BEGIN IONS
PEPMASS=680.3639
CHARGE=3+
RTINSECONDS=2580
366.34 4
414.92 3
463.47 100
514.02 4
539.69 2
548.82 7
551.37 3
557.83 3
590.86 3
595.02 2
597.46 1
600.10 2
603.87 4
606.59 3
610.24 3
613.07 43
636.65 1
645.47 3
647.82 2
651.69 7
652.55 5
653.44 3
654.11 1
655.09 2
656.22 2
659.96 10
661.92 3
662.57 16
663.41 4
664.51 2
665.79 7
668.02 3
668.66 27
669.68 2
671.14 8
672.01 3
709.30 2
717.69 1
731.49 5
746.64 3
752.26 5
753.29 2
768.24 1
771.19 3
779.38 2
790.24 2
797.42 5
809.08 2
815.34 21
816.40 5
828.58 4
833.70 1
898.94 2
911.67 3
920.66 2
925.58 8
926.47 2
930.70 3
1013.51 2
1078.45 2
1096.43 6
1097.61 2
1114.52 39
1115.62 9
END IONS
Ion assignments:
* 731.49 = y7
* 828.58 = y8
* 925.58 = y9
* 463.47 = y9++
* 514.02 = y10++
* 613.07 = y12++
* 746.64 = y15++
* 920.66 = y19++
* 815.34 = b9
* 1013.51 = b11
* 1114.52 = b12
* 557.83 = b12++
* 797.42 = b9-H2O
* 816.40 = b9 isotope
* 926.47 = y9 isotope
* 1115.62 = b12 isotope
Proposed sequence: AQSSSSGPIPTTPPPPPPVPK [confident]
Modifications: none
Formula: C92H147N23O29
Error: -1.8 ppm
Cleavages seen: 7 of 20
Precursor neutral mass: 2038.070 Da
Order not fixed by the main ion series: A1-Q2, G7-I9, P10-T11, P15-K21

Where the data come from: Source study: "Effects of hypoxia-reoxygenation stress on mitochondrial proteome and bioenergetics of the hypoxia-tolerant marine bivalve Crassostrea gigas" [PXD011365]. Source species: Magallana gigas. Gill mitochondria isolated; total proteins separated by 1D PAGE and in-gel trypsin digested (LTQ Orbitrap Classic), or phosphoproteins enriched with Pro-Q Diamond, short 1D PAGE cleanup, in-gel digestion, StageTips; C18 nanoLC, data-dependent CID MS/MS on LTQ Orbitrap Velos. Sample details: material: gill mitochondria. Protease used: trypsin. Fragmented by CID. Fragment tolerance: 0.5 m/z.